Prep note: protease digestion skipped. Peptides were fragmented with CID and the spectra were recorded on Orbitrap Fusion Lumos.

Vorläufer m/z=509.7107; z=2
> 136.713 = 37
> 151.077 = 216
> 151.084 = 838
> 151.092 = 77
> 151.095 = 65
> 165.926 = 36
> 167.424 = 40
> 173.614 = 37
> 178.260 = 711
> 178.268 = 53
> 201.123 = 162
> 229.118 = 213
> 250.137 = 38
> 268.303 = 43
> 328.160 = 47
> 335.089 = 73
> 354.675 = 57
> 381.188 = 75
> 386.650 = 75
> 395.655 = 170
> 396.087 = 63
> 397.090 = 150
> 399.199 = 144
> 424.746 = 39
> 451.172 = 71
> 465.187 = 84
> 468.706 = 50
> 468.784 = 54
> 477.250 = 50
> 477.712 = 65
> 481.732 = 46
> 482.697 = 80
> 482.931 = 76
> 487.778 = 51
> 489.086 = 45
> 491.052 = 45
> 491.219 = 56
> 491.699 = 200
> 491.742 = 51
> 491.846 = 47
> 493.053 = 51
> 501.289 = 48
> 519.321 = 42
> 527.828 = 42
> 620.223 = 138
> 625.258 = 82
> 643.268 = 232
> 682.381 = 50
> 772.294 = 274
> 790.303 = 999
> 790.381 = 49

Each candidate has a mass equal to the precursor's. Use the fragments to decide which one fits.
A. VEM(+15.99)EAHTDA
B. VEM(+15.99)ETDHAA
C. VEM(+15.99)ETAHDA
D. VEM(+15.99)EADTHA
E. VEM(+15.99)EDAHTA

Answer: E
Matched fragment ions of the b and y series: 5 for A, 5 for B, 5 for C, 6 for D and 8 for E.

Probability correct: 0.99
Peak labels: 201.123 a2, 229.118 b2, 328.160 y3, 381.188 y4-H2O, 386.650 y7-H2O++, 395.655 y7++, 399.199 y4, 451.172 y8-H2O++, 465.187 b8++, 477.712 p-CH4SO++, 620.223 b5, 625.258 y6-H2O, 643.268 y6, 772.294 y7-H2O, 790.303 y7